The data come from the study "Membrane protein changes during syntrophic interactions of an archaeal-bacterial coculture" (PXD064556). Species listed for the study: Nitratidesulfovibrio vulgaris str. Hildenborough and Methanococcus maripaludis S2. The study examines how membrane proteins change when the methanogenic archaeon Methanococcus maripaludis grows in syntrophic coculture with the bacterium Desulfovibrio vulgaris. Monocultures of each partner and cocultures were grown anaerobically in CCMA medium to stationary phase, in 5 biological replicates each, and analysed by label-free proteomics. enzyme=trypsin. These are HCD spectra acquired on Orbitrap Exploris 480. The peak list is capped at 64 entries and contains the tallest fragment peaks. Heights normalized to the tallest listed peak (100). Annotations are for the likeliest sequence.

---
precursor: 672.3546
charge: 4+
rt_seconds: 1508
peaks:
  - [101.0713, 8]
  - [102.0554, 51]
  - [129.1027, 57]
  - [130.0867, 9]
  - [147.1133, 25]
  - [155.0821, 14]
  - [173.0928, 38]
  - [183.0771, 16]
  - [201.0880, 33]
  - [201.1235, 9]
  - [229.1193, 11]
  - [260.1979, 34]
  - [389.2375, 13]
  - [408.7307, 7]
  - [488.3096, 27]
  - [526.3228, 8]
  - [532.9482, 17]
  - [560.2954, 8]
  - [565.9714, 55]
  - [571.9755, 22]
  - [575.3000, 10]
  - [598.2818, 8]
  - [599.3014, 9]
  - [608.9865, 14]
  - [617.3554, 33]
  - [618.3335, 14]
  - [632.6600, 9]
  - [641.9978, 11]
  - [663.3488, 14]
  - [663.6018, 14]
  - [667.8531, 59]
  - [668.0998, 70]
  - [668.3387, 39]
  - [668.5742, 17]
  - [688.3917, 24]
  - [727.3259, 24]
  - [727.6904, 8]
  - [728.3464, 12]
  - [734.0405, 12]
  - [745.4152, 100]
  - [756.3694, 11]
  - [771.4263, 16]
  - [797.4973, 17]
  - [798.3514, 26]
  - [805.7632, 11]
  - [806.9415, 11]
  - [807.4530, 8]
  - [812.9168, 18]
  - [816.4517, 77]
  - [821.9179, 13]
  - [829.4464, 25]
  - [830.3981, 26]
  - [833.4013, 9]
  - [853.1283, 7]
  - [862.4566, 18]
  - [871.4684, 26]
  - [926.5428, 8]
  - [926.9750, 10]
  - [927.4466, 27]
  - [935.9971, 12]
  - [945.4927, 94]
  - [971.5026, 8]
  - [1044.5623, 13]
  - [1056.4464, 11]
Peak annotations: 101.0713 Imm-Q | 102.0554 a1 | 129.1027 y1-H2O | 130.0867 y1-NH3 | 147.1133 y1 | 173.0928 a2 | 183.0771 b2-H2O | 201.0880 b2 | 201.1235 int(VE-CO) | 229.1193 int(VE) | 260.1979 y2 | 389.2375 y3 | 408.7307 y8²⁺ | 488.3096 y4 | 598.2818 b6-H2O | 617.3554 y5 | 667.8531 precursor-H2O⁴⁺ | 668.0998 precursor-NH3⁴⁺ | 688.3917 y6 | 727.3259 b7-H2O | 734.0405 y20³⁺ | 745.4152 y7 | 756.3694 b14-H2O²⁺ | 805.7632 y22³⁺ | 812.9168 b15-H2O²⁺ | 816.4517 y8 | 821.9179 b15²⁺ | 829.4464 y23³⁺ | 853.1283 y24³⁺ | 862.4566 b16-H2O²⁺ | 871.4684 b16²⁺ | 926.9750 b17-H2O²⁺ | 945.4927 y9 | 971.5026 b18²⁺ | 1044.5623 y10 | 1056.4464 b10-H2O
Candidates: {"EAASKEEAEEAKKQLVEAGAEVEIK": 0.99}
PTMs: none; Chemical formula: C114H192N30O44; Theoretical neutral mass: 2685.3709 Da; Mass error: +6.9 ppm; Explained intensity: 69%; Bonds covered: 14 of 24; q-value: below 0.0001; Protein match: Large ribosomal subunit protein bL12 (rplL, Q727C8); Precursor neutral mass: 2685.389 Da